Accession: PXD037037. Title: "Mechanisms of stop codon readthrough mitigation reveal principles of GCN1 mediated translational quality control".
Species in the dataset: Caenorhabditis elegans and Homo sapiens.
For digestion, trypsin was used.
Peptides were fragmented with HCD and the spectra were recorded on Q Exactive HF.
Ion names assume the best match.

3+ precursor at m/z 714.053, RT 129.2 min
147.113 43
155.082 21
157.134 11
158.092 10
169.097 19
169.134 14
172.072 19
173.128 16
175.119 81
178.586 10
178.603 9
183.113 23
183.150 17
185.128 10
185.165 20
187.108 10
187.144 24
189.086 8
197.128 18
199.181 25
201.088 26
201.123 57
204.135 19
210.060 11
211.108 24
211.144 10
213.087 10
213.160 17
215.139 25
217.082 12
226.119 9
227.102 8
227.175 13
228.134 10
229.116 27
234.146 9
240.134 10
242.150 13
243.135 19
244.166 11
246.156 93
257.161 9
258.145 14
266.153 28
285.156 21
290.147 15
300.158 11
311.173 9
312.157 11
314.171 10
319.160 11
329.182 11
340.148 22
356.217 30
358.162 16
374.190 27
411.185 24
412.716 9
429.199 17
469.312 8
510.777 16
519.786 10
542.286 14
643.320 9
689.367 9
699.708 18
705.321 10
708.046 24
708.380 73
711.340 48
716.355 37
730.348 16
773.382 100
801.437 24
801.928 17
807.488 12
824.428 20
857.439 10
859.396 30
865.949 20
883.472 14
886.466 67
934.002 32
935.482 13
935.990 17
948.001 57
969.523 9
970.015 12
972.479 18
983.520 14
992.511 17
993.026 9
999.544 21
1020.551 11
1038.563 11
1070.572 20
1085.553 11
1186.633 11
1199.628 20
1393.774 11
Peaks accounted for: y1 +R (175.119), y2 +A (246.156), y4++ +RE (266.153), y6++ +SE (374.190), y14++ (801.437), y15++ +E (865.949), b2 +GP (155.082), b7 (711.340), b8 +I (824.428), b8++ (412.716), b10 +LT (1038.563), b10++ (519.786), b13 +LLE (1393.774), b16++ +SER (883.472), b17++ +E (948.001), b18++ +A (983.520), y1-NH3 (158.092), y5-NH3 (643.320), y6-NH3 (730.348), y7-NH3 (859.396), y8-NH3 (972.479), y9-NH3 (1085.553), y15-NH3++ (857.439), y16-NH3++ (935.482), b6-NH3++ (290.147), b10-H2O (1020.551), b10-H2O++ (510.777), p-H2O+++ (708.046), p-NH3+++ (708.380), p++ (1070.572), LLE internal (356.217), y16-NH3++ 13C (935.990)
Possible identities: {"GPVREGDILTLLESEREAR": "high, 99%"}
Mods: none
Monoisotopic mass: 2139.1284 Da
Explained intensity: 40%
Bonds covered: 11 of 18
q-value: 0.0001
Organism: Caenorhabditis elegans
Neutral mass: 2139.137 Da
Apparently also in the isolation window: EVEALLGPLTDDR, 2+, precursor 714.38. Ions: b2 (229.116), b3 (358.162), b4 (429.199), b5 (542.286), y6 (716.355), y7 (773.382), y8 (886.466), y9 (999.544), y11 (1199.628)